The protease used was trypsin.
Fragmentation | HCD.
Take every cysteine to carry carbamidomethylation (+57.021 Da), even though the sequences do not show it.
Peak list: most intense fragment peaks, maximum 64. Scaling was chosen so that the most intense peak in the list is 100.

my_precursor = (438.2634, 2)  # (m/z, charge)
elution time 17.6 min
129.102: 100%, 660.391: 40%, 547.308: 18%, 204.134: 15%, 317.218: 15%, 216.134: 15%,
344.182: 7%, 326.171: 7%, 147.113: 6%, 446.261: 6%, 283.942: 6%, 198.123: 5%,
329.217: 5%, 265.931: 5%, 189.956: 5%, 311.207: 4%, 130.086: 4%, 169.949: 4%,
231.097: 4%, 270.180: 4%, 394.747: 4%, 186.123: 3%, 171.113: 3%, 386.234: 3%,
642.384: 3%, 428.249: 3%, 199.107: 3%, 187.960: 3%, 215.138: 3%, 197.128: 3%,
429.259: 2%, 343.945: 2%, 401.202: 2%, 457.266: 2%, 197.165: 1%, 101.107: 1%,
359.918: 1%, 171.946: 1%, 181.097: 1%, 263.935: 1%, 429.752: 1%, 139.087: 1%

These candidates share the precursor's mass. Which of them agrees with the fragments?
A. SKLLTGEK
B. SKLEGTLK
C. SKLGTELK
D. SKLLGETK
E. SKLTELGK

Pick E, SKLTELGK.

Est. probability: 99%
Peak labels: 147.113 y1 +K | 204.134 y2 +G | 317.218 y3 +L | 446.261 y4 +E | 547.308 y5 +T | 660.391 y6 +L | 394.747 y7(2+) +K | 216.134 b2 +SK | 329.217 b3 +L | 129.102 y1-H2O | 130.086 y1-NH3 | 186.123 y2-H2O | 428.249 y4-H2O | 642.384 y6-H2O | 386.234 y7-NH3(2+) | 198.123 b2-H2O | 199.107 b2-NH3 | 311.207 b3-H2O | 429.259 parent-H2O(2+) | 429.752 parent-NH3(2+) | 171.113 internal LG | 197.128 internal LT-H2O | 215.138 internal LT | 231.097 internal TE | 326.171 internal LTE-H2O | 344.182 internal LTE | 401.202 internal TELG | 457.266 internal LTEL | 101.107 immonium K